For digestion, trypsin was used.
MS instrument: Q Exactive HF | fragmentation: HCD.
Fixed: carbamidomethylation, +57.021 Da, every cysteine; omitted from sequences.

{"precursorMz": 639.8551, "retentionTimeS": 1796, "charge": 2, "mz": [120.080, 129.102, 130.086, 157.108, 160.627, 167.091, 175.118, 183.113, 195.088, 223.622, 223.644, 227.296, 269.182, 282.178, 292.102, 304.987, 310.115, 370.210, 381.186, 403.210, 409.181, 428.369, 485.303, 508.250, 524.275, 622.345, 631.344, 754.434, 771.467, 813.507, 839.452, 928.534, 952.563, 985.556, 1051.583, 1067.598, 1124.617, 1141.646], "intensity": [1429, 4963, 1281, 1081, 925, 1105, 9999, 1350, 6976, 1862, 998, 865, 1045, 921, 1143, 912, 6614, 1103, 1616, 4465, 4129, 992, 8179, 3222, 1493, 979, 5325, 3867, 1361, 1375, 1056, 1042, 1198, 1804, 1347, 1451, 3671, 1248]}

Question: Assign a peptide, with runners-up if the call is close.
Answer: HGDVVLVRPMR (prob. 99%)

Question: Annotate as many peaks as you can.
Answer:
| m/z | ion |
|---|---|
| 175.118 | y1 |
| 403.210 | y3 |
| 771.467 | y6 |
| 485.303 | y8²⁺ |
| 1141.646 | y10 |
| 195.088 | b2 |
| 310.115 | b3 |
| 409.181 | b4 |
| 508.250 | b5 |
| 157.108 | y1-H2O |
| 754.434 | y6-NH3 |
| 952.563 | y8-NH3 |
| 1067.598 | y9-NH3 |
| 1124.617 | y10-NH3 |
| 292.102 | b3-H2O |
| 167.091 | a2 |
| 381.186 | a4 |
| 631.344 | precursor-NH3²⁺ |